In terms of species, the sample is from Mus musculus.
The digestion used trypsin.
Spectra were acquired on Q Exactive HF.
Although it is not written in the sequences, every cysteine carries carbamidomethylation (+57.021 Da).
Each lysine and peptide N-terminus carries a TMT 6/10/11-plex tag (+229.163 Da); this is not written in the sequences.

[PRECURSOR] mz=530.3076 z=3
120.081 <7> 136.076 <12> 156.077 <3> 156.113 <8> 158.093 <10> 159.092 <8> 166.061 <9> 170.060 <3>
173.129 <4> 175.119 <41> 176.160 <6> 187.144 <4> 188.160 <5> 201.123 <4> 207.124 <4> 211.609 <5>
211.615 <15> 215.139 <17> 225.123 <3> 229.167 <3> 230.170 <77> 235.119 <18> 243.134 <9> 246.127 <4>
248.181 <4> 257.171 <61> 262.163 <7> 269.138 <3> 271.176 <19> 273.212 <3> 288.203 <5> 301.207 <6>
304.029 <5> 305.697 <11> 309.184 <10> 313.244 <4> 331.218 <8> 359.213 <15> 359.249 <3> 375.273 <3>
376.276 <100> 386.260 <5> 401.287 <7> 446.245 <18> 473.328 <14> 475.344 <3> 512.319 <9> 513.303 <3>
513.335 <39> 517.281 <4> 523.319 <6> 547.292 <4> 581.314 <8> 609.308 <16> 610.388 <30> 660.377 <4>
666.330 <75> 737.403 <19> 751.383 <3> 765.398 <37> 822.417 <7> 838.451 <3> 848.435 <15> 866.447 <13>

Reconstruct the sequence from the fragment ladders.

Neutral precursor mass: 1587.901 Da, from m/z 530.3076 at charge 3+.

y ions, from the C-terminus, starting at water plus a proton (19.018):
y1 376.276: +357.258 = K(+229.16)
y2 513.335: +137.059 = H
y3 610.388: +97.053 = P
Intact peptide (MH+) less the final y ion: 978.52 = a gap (residues unknown)

For the b series, read from the N-terminus and start from a proton (1.007):
b1 359.213: +358.206 = E with the terminal +229.16
b2 446.245: +87.032 = S
b3 609.308: +163.063 = Y
b4 666.330: +57.022 = G
b5 765.398: +99.068 = V
b6 866.447: +101.049 = T

Given the precursor mass, the b ion at 866.447 and the y ion at 610.388 break bonds that are 113.08 apart: L/I

Spectrum assigned to ESYGVTLPHK (calc. 1587.903 Da). These steps cannot tell L from I.

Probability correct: 99%
Peak identities: 136.08: imm Y, 173.13: int. VT-CO, 187.14: int. TL-CO, 201.12: int. VT, 207.12: int. PH-CO, 215.14: int. TL, 230.17: tag ion, 235.12: int. PH, 257.17: y2(2+), 305.70: y3(2+), 331.22: a1, 359.21: b1, 359.25: y1-NH3, 376.28: y1, 446.25: b2, 513.34: y2, 581.31: a3, 609.31: b3, 610.39: y3, 666.33: b4, 737.40: a5, 765.40: b5, 838.45: a6, 848.44: b6-H2O, 866.45: b6